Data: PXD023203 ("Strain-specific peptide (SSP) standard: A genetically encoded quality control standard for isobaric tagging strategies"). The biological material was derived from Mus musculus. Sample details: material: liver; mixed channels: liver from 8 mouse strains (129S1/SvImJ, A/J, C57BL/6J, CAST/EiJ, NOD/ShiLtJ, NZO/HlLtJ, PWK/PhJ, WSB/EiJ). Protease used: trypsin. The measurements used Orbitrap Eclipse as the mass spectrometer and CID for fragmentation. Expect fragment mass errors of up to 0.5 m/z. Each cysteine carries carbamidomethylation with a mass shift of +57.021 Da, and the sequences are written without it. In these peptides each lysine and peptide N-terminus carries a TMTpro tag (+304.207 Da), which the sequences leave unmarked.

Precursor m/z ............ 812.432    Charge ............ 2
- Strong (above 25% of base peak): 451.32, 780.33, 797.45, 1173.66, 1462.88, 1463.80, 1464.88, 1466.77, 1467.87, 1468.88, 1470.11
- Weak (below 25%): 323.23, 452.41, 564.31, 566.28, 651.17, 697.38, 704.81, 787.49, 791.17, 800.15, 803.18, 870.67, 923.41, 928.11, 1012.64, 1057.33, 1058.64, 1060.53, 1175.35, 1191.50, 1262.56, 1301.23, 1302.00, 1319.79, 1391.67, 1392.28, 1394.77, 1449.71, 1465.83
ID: GSYSDLMDK
How sure: 0.99
Runners-up: nothing close
Elemental formula: C58[13C]14H116N12[15N]4O23S
Intensity explained: 30%
Backbone bonds with an ion: 6 of 8
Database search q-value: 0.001
Order not fixed by the main ion series: S4-L6
Annotation: y_1 = 451.32, y_1 13C = 452.41, y_2 = 566.28, y_3 = 697.38, parent-H2O²⁺ = 803.18, y_6 = 1012.64, b_7 = 1058.64, b_8 = 1173.66, y_7 = 1175.35, y_8 = 1262.56